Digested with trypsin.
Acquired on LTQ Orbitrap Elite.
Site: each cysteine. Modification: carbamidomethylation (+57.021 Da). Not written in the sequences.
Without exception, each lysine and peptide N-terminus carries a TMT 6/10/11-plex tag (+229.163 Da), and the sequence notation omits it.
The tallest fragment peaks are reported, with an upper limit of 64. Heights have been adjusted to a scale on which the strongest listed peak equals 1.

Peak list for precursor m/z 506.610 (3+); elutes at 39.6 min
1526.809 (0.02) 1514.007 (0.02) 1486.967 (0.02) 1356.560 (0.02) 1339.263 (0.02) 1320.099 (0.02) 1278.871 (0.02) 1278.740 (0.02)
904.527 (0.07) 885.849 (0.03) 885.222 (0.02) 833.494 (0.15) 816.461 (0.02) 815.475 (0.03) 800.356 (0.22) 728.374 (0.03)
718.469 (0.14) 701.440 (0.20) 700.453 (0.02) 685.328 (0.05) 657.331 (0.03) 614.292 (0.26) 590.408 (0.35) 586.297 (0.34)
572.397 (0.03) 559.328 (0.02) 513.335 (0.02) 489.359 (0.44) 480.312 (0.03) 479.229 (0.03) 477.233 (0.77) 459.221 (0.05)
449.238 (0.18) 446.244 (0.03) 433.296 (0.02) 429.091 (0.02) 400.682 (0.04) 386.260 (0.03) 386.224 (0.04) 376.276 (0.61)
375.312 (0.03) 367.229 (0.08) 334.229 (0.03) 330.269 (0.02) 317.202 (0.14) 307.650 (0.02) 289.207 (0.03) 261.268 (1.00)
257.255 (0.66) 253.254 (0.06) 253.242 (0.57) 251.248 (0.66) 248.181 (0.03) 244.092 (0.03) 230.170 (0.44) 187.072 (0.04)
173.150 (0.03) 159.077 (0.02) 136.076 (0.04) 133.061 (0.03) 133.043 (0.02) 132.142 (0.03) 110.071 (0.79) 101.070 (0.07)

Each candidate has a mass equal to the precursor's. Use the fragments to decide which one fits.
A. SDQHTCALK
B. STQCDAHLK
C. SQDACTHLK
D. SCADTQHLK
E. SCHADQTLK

Result: E, SCHADQTLK. Matched b and y ions per candidate: 3 for A, 3 for B, 3 for C, 4 for D and 13 for E.

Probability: 0.99
Peak labels:
y1 376.276
y2 489.359
y3 590.408
y4 718.469
y5 833.494
y6 904.527
b1 317.202
b2 477.233
b3 614.292
b3++ 307.650
b4 685.328
b5 800.356
b5++ 400.682
y3-H2O 572.397
y4-H2O 700.453
y4-NH3 701.440
y5-H2O 815.475
y5-NH3 816.461
b2-H2O 459.221
a1 289.207
a2 449.238
a3 586.297
a4 657.331
int(AD-CO) 159.077
int(AD) 187.072
int(DQ) 244.092
imm Q 101.070
imm H 110.071
imm C(cam) 133.043
intact tag 230.170